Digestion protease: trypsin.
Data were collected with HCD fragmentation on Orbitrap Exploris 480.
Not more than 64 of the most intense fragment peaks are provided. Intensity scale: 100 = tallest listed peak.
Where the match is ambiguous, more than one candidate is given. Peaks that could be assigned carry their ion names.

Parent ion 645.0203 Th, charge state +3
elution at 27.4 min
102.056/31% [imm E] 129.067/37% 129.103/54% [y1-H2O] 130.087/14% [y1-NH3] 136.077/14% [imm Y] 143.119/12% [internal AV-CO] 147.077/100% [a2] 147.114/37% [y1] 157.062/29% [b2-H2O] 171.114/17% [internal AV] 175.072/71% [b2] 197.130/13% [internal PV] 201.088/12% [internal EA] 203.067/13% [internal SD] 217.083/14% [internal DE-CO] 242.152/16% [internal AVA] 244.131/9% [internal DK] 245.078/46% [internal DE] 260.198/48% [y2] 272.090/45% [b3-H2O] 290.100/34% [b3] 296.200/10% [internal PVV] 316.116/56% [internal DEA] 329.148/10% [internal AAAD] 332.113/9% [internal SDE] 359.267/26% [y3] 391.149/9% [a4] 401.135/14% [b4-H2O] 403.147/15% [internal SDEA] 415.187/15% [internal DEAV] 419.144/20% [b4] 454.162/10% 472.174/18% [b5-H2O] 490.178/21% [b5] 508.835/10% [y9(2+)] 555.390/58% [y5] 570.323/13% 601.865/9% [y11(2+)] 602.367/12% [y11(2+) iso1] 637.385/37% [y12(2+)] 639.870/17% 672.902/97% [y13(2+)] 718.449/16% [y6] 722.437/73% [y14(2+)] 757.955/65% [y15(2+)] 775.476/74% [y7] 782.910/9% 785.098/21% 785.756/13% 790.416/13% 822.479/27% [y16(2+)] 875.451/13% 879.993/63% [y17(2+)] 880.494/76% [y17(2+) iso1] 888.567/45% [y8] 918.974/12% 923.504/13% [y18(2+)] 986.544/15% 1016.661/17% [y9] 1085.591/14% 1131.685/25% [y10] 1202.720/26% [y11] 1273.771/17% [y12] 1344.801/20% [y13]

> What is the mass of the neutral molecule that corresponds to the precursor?
It is 1932.039 Da, since (m/z − 1.00728) × 3 gives that value.

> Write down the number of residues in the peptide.
It contains 19 residues.

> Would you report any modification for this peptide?
Nope.

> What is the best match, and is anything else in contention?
{"SSDEAVAAADKIGYPVVLK": "99%"}